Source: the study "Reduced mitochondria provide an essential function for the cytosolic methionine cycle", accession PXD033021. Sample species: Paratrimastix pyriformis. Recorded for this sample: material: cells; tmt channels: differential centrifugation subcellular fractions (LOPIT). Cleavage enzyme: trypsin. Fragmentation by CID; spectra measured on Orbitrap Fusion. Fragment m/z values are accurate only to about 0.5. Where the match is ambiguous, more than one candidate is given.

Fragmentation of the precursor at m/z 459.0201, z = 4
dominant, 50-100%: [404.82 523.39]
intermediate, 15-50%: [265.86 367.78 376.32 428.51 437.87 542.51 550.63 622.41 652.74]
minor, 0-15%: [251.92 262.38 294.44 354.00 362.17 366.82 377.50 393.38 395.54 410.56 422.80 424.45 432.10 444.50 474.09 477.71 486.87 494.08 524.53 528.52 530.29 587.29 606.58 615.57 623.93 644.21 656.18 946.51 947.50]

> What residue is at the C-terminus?
Lysine, K.

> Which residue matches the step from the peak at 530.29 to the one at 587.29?
The gap is 57.00, which matches glycine (G), residue mass 57.02.

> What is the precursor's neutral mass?
The expression (m/z − 1.00728) × 4 evaluates to 1832.051 Da.

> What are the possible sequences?
1. [+229.1629]-YHGFIVHQVFK[+229.1629] - confident

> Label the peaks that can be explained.
262.38	y2++
265.86	b2++
294.44	b3++
367.78	b4++
376.32	y1+
377.50	y1+ M+1
404.82	b8+++
424.45	b5++
437.87	b9+++
444.50	y5++
494.08	y6++
523.39	y2+
524.53	y2+ M+1
530.29	b2+
542.51	b7++
550.63	y7++
587.29	b3+
606.58	b8++
622.41	y3+
623.93	y8++
652.74	y9++
946.51	b6+
947.50	b6+ M+1

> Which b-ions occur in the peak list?
b2, b3, b4, b5, b6, b7, b8 and b9.